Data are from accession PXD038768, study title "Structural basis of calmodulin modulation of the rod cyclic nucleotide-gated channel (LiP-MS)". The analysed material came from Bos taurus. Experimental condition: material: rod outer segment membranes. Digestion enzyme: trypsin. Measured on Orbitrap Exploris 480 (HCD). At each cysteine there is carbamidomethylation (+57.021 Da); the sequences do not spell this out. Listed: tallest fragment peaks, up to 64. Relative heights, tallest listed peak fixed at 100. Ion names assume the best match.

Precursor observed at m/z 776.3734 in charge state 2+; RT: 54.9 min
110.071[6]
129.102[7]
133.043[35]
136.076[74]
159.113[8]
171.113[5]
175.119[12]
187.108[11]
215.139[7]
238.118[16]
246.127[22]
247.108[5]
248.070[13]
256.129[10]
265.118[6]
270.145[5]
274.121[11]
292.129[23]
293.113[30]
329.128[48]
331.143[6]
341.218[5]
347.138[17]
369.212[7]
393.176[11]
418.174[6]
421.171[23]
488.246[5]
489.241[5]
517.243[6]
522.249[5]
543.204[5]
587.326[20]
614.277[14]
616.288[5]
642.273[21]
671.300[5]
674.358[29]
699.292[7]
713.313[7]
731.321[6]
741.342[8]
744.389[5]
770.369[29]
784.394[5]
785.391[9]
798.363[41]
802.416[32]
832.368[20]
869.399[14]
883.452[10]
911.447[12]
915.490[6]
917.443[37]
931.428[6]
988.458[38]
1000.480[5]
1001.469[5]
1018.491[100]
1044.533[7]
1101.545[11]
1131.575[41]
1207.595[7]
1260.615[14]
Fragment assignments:
136.076 imm Y
171.113 int. GL
175.119 y1
215.139 int. IT
265.118 int. YE-CO
274.121 b3-H2O
292.129 b3
293.113 int. YE
393.176 a4
421.171 b4
587.326 y7
674.358 y8
785.391 y9-NH3
802.416 y9
917.443 y10
1000.480 y11-H2O
1001.469 y11-NH3
1018.491 y11
1131.575 y12
1260.615 y13
Likeliest peptide: GAYEITDQSGGAGGLR
Confidence in the match: very high
Mods: none; Explained intensity: 48%; Backbone bonds with an ion: 8 of 15; Peptide ends: one end was not made by the enzyme; Order not shown by the fragments: G1-Y3, G10-L15